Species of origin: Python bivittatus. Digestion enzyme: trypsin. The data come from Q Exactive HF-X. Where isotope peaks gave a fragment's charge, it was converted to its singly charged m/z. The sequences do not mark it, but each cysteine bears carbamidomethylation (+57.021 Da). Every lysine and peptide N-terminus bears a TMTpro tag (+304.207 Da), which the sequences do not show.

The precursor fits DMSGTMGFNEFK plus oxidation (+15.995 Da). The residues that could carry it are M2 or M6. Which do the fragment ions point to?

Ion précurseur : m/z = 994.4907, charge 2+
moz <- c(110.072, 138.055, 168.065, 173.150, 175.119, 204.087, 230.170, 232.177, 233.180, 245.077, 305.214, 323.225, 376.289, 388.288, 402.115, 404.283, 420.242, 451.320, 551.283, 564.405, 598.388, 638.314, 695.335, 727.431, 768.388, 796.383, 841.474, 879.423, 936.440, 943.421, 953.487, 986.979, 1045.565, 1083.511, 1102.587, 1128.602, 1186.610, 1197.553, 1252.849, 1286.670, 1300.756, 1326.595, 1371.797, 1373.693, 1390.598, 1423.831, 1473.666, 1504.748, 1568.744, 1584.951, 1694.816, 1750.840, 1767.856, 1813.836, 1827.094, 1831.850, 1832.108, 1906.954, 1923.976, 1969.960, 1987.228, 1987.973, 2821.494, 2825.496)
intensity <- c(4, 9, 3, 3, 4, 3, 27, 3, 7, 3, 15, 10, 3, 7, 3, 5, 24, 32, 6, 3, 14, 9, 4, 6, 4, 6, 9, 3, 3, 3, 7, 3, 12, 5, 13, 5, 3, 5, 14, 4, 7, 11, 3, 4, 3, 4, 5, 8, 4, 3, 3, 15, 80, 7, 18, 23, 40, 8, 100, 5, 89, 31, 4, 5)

Assigned site M6: DMSGTM(+15.99)GFNEFK. Agreement with b2 at 551.283, b3 at 638.314 and b5 at 796.383 is found for M6 but not for M2.

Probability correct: 99%
Marked peaks: 451.32 [y1], 598.39 [y2], 727.43 [y3], 841.47 [y4], 1045.57 [y6], 1568.74 [y11], 420.24 [b1], 551.28 [b2], 638.31 [b3], 695.34 [b4], 796.38 [b5], 943.42 [b6], 1390.60 [b10], 1128.60 [y7-CH4SO], 1286.67 [y9-CH4SO], 1373.69 [y10-CH4SO], 1504.75 [y11-CH4SO], 879.42 [b6-CH4SO], 936.44 [b7-CH4SO], 1083.51 [b8-CH4SO], 1197.55 [b9-CH4SO], 1326.60 [b10-CH4SO], 1473.67 [b11-CH4SO], 768.39 [a5], 1987.97 [parent], 305.21 [whole tag]